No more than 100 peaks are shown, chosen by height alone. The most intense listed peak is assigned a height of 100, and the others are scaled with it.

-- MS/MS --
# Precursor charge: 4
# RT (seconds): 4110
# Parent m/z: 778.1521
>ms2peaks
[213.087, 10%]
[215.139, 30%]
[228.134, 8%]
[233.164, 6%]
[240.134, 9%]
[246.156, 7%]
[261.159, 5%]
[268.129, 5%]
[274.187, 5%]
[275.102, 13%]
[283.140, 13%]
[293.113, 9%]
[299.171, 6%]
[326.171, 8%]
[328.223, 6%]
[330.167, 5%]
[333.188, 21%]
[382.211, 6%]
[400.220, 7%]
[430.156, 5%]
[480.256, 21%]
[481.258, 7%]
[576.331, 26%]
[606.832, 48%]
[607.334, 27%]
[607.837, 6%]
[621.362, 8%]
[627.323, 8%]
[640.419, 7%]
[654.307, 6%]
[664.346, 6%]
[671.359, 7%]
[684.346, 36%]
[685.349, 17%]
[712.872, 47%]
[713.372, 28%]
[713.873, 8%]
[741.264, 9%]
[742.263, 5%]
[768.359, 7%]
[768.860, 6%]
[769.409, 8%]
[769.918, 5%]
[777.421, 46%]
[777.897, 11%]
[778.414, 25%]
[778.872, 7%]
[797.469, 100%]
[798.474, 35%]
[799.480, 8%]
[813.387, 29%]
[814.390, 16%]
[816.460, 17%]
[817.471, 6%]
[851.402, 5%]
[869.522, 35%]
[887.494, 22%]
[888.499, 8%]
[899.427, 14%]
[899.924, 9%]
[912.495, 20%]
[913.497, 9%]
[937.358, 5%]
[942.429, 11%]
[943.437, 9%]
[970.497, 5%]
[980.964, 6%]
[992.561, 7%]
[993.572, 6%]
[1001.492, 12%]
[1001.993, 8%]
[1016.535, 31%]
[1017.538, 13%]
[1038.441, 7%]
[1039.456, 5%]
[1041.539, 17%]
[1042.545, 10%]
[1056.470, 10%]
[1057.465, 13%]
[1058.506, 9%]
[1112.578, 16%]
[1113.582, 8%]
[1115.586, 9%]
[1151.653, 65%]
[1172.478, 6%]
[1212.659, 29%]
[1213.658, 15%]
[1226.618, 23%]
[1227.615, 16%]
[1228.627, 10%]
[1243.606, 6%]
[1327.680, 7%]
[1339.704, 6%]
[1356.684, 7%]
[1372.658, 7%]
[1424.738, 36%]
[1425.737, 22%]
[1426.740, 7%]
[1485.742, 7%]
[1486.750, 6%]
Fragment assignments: 274.19 is y_2; 816.46 is y_7; 887.49 is y_8; 1016.54 is y_9; 1212.66 is y_11; 606.83 is y_11^2+; 1327.68 is y_12; 664.35 is y_12^2+; 1424.74 is y_13; 712.87 is y_13^2+; 769.41 is y_14^2+; 970.50 is y_27^3+; 330.17 is b_3; 1243.61 is b_12; 400.22 is y_7-NH3^2+; 299.17 is internal GAGL; 326.17 is internal IPD; 607.33 is y_11^2+ isotope; 607.84 is y_11^2+ 2nd isotope; 713.37 is y_13^2+ isotope; 713.87 is y_13^2+ 2nd isotope; 888.50 is y_8 isotope; 1017.54 is y_9 isotope; 1213.66 is y_11 isotope; 1425.74 is y_13 isotope; 1426.74 is y_13 2nd isotope
Putative peptide: TVEGAGLTEEQKTVEIPDPVEAGEEVKVR (prob. 0.99)
Modifications: none
Molecular formula: C133H221N35O50
Monoisotopic mass: 3108.5827 Da
Backbone bonds with an ion: 11 of 28
Source protein: Protein-glutamine gamma-glutamyltransferase 2 (TGM2, P21980)
Protein positions: 623-651
Taxon: Homo sapiens
Observed mass: 3108.579 Da

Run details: Derived from Homo sapiens. Conditions of this sample: material: lung tissue; clinical group: adjacent non-malignant lung tissue; method: nanoLC-MS/MS, Q Exactive Plus, data-dependent, label-free. The technique used to fragment the peptides was HCD.